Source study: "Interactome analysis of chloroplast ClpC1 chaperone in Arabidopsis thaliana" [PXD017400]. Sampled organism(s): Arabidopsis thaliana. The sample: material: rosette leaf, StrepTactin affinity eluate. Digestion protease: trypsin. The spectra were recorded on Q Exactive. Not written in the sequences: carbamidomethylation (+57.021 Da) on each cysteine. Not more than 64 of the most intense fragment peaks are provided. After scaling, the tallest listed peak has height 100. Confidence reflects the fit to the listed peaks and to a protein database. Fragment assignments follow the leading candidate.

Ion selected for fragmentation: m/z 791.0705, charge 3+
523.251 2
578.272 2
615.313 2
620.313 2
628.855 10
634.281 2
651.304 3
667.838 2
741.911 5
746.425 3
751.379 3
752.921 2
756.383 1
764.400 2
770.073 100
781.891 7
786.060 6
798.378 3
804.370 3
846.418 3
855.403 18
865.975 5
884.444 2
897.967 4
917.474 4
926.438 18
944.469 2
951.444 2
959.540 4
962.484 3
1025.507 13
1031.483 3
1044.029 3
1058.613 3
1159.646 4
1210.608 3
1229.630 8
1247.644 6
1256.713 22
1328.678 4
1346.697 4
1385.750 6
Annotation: y4 at 523.25 | b11-18^2 at 615.31 | y5-17 at 634.28 | y5 at 651.30 | y6 at 798.38 | y7 at 855.40 | b8 at 917.47 | y8 at 926.44 | y9 at 1025.51 | y18^2 at 1044.03 | b11-18 at 1229.63 | b12-18 at 1328.68 | b12 at 1346.70
Putative peptide: GVQYLNEIKDSVVAGFQW[+31.9898]ASK, probable
Modified residues: dioxidation on W18 | Molecular formula: C107H163N27O34 | Calculated monoisotopic mass: 2370.1856 Da | Intensity explained: 28% | Cleavages seen: 8 of 20 | Neutral mass: 2370.190 Da